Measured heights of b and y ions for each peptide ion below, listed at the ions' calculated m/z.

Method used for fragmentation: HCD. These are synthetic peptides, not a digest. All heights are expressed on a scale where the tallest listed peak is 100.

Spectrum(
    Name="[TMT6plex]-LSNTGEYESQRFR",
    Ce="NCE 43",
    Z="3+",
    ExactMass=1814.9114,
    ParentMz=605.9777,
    ions=[
    (175.119, 100, "y1+"),
    (239.648, 4, "y3++"),
    (303.677, 5, "y4++"),
    (322.187, 39, "y2+"),
    (343.254, 62, "b1+"),
    (347.193, 40, "y5++"),
    (411.714, 6, "y6++"),
    (430.286, 62, "b2+"),
    (478.288, 15, "y3+"),
    (493.246, 37, "y7++"),
    (544.329, 73, "b3+"),
    (557.767, 4, "y8++"),
    (586.278, 6, "y9++"),
    (636.802, 4, "y10++"),
    (645.377, 22, "b4+"),
    (693.379, 11, "y5+"),
    (693.823, 7, "y11++"),
    (702.398, 45, "b5+"),
    (737.339, 17, "y12++"),
    (747.873, 4, "b11++"),
    (821.407, 8, "b12++"),
    (822.422, 10, "y6+"),
    (831.441, 63, "b6+"),
    (985.485, 4, "y7+"),
    (994.504, 6, "b7+"),
    (1123.547, 3, "b8+"),
    (1171.549, 4, "y9+")
]
)

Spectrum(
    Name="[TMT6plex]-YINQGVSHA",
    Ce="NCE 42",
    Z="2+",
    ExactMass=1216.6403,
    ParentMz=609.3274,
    ions=[
    (227.114, 59, "y2+"),
    (314.146, 21, "y3+"),
    (393.234, 67, "b1+"),
    (506.318, 42, "b2+"),
    (620.361, 58, "b3+"),
    (748.419, 39, "b4+"),
    (805.441, 100, "b5+"),
    (904.509, 18, "b6+"),
    (991.541, 12, "b7+")
]
)

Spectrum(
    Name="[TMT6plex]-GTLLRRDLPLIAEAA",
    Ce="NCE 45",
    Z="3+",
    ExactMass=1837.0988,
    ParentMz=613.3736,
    ions=[
    (161.092, 66, "y2+"),
    (287.192, 9, "b1+"),
    (385.758, 16, "b5++"),
    (388.239, 18, "b2+"),
    (463.809, 30, "b6++"),
    (501.323, 36, "b3+"),
    (521.322, 80, "b7++"),
    (577.864, 30, "b8++"),
    (614.407, 20, "b4+"),
    (626.390, 61, "b9++"),
    (682.932, 100, "b10++"),
    (739.474, 34, "b11++"),
    (770.509, 16, "b5+"),
    (774.993, 9, "b12++"),
    (839.514, 7, "b13++")
]
)

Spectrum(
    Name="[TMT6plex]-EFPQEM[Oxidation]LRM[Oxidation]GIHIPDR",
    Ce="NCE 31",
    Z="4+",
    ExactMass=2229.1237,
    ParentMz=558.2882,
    ions=[
    (175.119, 27, "y1+"),
    (194.103, 3, "y3++"),
    (250.645, 2, "y4++"),
    (290.146, 1, "y2+"),
    (319.174, 14, "y5++"),
    (359.213, 6, "b1+"),
    (387.199, 100, "y3+"),
    (457.573, 1, "y11+++"),
    (500.283, 28, "y4+"),
    (506.281, 29, "b2+"),
    (575.624, 2, "y14+++"),
    (577.623, 27, "b12+++"),
    (603.334, 1, "b3+"),
    (612.338, 2, "y10++"),
    (615.318, 3, "b13+++"),
    (624.647, 1, "y15+++"),
    (637.342, 14, "y5+"),
    (685.855, 2, "y11++"),
    (686.011, 3, "b15+++"),
    (731.393, 6, "b4+"),
    (740.860, 9, "b10++"),
    (750.377, 6, "y12++"),
    (797.402, 32, "b11++"),
    (814.406, 1, "y13++"),
    (860.435, 2, "b5+"),
    (862.932, 1, "y14++"),
    (865.931, 12, "b12++")
]
)

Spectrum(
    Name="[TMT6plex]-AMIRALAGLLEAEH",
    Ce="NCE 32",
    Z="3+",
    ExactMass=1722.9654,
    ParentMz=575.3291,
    ions=[
    (156.077, 100, "y1+"),
    (285.119, 9, "y2+"),
    (301.207, 1, "b1+"),
    (351.220, 4, "b4++"),
    (356.156, 8, "y3+"),
    (432.248, 1, "b2+"),
    (478.799, 1, "b7++"),
    (485.199, 2, "y4+"),
    (507.310, 2, "b8++"),
    (563.852, 11, "b9++"),
    (598.283, 1, "y5+"),
    (620.394, 12, "b10++"),
    (684.915, 32, "b11++"),
    (720.434, 25, "b12++"),
    (768.389, 1, "y7+"),
    (784.955, 57, "b13++")
]
)

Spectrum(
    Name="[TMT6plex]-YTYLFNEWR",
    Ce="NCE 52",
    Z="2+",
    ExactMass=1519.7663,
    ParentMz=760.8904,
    ions=[
    (175.119, 100, "y1+"),
    (361.198, 56, "y2+"),
    (393.234, 73, "b1+"),
    (490.241, 2, "y3+"),
    (494.281, 79, "b2+"),
    (604.284, 2, "y4+"),
    (657.345, 40, "b3+"),
    (751.352, 1, "y5+"),
    (770.429, 12, "b4+"),
    (917.497, 1, "b5+")
]
)

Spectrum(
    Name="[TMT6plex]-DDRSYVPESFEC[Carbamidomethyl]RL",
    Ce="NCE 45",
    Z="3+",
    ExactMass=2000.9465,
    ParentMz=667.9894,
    ions=[
    (132.102, 9, "y1+"),
    (288.203, 12, "y2+"),
    (308.666, 100, "b3++"),
    (345.197, 100, "b1+"),
    (352.182, 49, "b4++"),
    (433.714, 42, "b5++"),
    (448.234, 46, "y3+"),
    (460.224, 67, "b2+"),
    (483.248, 33, "b6++"),
    (519.240, 2, "y8++"),
    (531.775, 11, "b7++"),
    (577.276, 7, "y4+"),
    (596.296, 37, "b8++"),
    (616.325, 7, "b3+"),
    (639.812, 19, "b9++"),
    (703.357, 2, "b4+"),
    (713.346, 4, "b10++"),
    (724.345, 4, "y5+"),
    (771.872, 2, "y12++"),
    (777.867, 2, "b11++"),
    (811.377, 21, "y6+"),
    (829.386, 4, "y13++"),
    (866.421, 9, "b5+"),
    (940.419, 9, "y7+"),
    (965.489, 7, "b6+"),
    (1037.472, 28, "y8+"),
    (1136.541, 2, "y9+"),
    (1191.584, 4, "b8+")
]
)

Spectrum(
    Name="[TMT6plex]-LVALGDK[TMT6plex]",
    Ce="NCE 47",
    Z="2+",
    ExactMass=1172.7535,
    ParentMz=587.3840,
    ions=[
    (343.254, 100, "b1+"),
    (376.276, 73, "y1+"),
    (416.260, 2, "y6++"),
    (442.323, 62, "b2+"),
    (491.303, 9, "y2+"),
    (513.360, 52, "b3+"),
    (548.324, 27, "y3+"),
    (626.444, 10, "b4+"),
    (661.408, 15, "y4+"),
    (683.465, 4, "b5+"),
    (732.445, 18, "y5+"),
    (798.492, 7, "b6+"),
    (831.514, 11, "y6+")
]
)

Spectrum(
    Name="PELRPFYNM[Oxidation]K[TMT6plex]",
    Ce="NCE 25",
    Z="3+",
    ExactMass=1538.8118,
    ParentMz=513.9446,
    ions=[
    (227.103, 25, "b2+"),
    (376.276, 62, "y1+"),
    (496.288, 12, "b4+"),
    (509.261, 25, "b8++"),
    (523.311, 12, "y2+"),
    (637.354, 12, "y3+"),
    (657.366, 100, "y8++"),
    (721.887, 88, "y9++"),
    (740.409, 12, "b6+")
]
)

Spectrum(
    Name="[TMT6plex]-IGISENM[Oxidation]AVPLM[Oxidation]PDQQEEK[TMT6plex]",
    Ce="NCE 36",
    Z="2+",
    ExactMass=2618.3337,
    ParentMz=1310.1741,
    ions=[
    (343.254, 35, "b1+"),
    (376.276, 53, "y1+"),
    (400.276, 40, "b2+"),
    (505.318, 32, "y2+"),
    (513.360, 43, "b3+"),
    (600.392, 25, "b4+"),
    (634.361, 22, "y3+"),
    (729.434, 28, "b5+"),
    (762.419, 19, "y4+"),
    (843.477, 41, "b6+"),
    (890.478, 60, "y5+"),
    (990.513, 20, "b7+"),
    (1005.505, 9, "y6+"),
    (1061.550, 56, "b8+"),
    (1102.558, 100, "y7+"),
    (1160.618, 64, "b9+"),
    (1249.593, 7, "y8+"),
    (1257.671, 5, "b10+"),
    (1370.755, 9, "b11+"),
    (1459.730, 30, "y10+")
]
)

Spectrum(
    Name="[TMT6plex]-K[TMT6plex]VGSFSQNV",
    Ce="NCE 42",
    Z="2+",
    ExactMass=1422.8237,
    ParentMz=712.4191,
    ions=[
    (118.086, 6, "y1+"),
    (232.129, 23, "y2+"),
    (415.779, 100, "b4++"),
    (489.313, 75, "b5++"),
    (532.829, 85, "b6++"),
    (587.428, 68, "b1+"),
    (596.858, 57, "b7++"),
    (653.880, 32, "b8++"),
    (686.497, 15, "b2+"),
    (743.518, 18, "b3+"),
    (830.550, 32, "b4+"),
    (977.618, 16, "b5+"),
    (1064.651, 16, "b6+"),
    (1192.709, 4, "b7+")
]
)

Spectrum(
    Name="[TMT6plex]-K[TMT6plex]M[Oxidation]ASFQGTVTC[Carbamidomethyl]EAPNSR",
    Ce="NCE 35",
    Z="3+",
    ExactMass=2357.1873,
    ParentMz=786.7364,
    ions=[
    (175.119, 25, "y1+"),
    (262.151, 10, "y2+"),
    (294.218, 11, "b1++"),
    (367.735, 5, "b2++"),
    (376.194, 4, "y3+"),
    (403.254, 8, "b3++"),
    (417.182, 3, "y7++"),
    (446.770, 17, "b4++"),
    (473.247, 61, "y4+"),
    (520.304, 8, "b5++"),
    (544.284, 93, "y5+"),
    (584.333, 16, "b6++"),
    (587.428, 17, "b1+"),
    (612.844, 16, "b7++"),
    (663.368, 25, "b8++"),
    (673.326, 33, "y6+"),
    (712.902, 9, "b9++"),
    (763.426, 5, "b10++"),
    (833.357, 51, "y7+"),
    (892.533, 3, "b4+"),
    (907.963, 5, "b12++"),
    (934.405, 100, "y8+"),
    (1033.473, 46, "y9+"),
    (1039.601, 3, "b5+"),
    (1049.029, 2, "b15++"),
    (1092.545, 2, "b16++"),
    (1134.521, 22, "y10+"),
    (1167.660, 3, "b6+"),
    (1191.542, 67, "y11+"),
    (1319.601, 19, "y12+"),
    (1466.669, 14, "y13+"),
    (1553.701, 10, "y14+"),
    (1624.738, 10, "y15+")
]
)

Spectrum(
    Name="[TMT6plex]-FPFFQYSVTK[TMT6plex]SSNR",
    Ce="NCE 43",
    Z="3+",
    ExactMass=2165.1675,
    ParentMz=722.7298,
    ions=[
    (175.119, 31, "y1+"),
    (289.162, 6, "y2+"),
    (376.194, 7, "y3+"),
    (377.239, 100, "b1+"),
    (410.746, 2, "y5++"),
    (461.269, 4, "y6++"),
    (463.226, 12, "y4+"),
    (474.291, 10, "b2+"),
    (510.804, 1, "y7++"),
    (554.320, 4, "y8++"),
    (621.360, 43, "b3+"),
    (635.851, 5, "y9++"),
    (699.881, 4, "y10++"),
    (768.428, 15, "b4+"),
    (773.415, 7, "y11++"),
    (820.484, 4, "y5+"),
    (846.949, 3, "y12++"),
    (895.475, 12, "y13++"),
    (895.998, 11, "b11++"),
    (896.487, 15, "b5+"),
    (921.531, 7, "y6+"),
    (1020.600, 5, "y7+"),
    (1059.550, 1, "b6+"),
    (1107.632, 9, "y8+"),
    (1146.582, 2, "b7+"),
    (1270.695, 7, "y9+"),
    (1398.754, 3, "y10+"),
    (1545.822, 2, "y11+")
]
)